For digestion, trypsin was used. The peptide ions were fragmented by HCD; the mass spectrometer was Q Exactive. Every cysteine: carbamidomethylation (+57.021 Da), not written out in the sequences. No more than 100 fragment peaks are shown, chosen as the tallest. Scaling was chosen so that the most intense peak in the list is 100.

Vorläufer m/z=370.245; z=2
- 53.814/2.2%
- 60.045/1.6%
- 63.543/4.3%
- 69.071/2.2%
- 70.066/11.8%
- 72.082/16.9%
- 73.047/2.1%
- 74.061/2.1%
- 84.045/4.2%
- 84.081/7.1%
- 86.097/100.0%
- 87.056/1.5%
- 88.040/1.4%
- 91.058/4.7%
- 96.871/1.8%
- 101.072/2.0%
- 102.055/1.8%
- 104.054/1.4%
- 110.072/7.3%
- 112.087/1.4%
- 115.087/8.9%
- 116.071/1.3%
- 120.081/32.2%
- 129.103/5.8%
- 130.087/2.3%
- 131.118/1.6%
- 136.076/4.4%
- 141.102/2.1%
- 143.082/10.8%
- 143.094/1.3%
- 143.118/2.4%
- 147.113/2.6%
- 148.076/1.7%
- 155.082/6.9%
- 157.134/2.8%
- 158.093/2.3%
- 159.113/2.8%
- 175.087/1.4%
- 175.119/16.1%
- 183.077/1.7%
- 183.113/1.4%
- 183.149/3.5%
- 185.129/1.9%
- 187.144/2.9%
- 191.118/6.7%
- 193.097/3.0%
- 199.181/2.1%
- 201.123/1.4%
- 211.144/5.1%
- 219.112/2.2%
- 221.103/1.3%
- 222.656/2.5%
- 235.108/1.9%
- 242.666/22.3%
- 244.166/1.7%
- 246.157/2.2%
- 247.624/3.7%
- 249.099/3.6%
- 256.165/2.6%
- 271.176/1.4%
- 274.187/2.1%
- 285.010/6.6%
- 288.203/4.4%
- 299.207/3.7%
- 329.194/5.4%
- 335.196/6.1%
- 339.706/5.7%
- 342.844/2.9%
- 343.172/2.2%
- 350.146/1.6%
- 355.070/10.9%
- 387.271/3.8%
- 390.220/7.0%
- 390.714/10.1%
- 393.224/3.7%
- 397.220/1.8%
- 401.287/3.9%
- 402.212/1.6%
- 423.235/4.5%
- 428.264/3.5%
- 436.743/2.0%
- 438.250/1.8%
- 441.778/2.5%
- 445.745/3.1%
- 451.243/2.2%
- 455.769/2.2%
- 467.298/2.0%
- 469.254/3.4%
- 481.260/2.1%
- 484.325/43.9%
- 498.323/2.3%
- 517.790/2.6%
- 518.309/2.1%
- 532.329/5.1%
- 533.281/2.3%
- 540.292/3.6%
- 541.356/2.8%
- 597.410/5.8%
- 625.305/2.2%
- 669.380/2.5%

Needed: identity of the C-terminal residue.
Arginine (R).

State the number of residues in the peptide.
7 residues long.

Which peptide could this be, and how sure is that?
AALPLVR
ID confidence: probable, 90%
Other candidates: none found

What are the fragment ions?
70.066: imm(P) | 72.082: imm(V) | 86.097: imm(L/I) | 112.087: imm(R-17) | 115.087: a2 | 143.082: b2 | 157.134: internal AL-28 | 158.093: y1-17 | 175.119: y1 | 183.149: internal LP-28 | 185.129: internal AL | 211.144: internal LP | 242.666: y4^2 | 256.165: b3 | 274.187: y2 | 299.207: y5^2 | 387.271: y3 | 467.298: y4-17 | 484.325: y4 | 597.410: y5

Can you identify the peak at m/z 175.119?
That's y1 at m/z 175.119, in other words the last residue (R), charge 1+.

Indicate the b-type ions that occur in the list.
b2 and b3.

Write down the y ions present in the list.
y1, y2, y3, y4 and y5.